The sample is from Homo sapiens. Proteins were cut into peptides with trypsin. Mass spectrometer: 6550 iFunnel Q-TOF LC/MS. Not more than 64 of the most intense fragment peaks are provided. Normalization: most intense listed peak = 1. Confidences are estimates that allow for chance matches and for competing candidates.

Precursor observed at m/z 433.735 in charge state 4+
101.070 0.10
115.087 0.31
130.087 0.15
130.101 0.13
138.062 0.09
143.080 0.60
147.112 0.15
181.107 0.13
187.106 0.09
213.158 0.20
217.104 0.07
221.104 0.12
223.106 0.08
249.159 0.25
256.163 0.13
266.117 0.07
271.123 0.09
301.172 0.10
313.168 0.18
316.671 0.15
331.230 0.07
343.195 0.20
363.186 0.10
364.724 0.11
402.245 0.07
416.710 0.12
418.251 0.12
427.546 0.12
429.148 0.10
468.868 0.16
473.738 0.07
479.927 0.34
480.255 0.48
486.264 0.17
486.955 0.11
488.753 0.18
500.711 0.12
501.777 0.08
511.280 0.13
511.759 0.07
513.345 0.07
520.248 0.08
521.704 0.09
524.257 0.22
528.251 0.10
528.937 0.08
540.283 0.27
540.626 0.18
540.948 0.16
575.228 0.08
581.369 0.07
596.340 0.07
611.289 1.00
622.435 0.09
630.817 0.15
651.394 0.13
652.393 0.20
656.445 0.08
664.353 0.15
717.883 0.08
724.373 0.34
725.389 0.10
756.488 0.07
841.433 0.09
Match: LYQHAVEYFLHAIK
Confidence: very high
Modifications: none
Cleavages seen: 7 of 13
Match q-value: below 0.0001
From protein: Vacuolar protein sorting-associated protein 4A (VPS4A, Q9UN37)
Neutral mass: 1730.911 Da
Ions assigned: immonium Q (101.070) | y1-NH3 (130.087) | y1 (147.112) | a2 (249.159) | y3 (331.230) | y6++ (364.724) | y8-H2O++ (501.777) | b4-H2O (524.257) | y13+++ (540.283) | y5 (581.369) | y11++ (664.353) | b7 (841.433)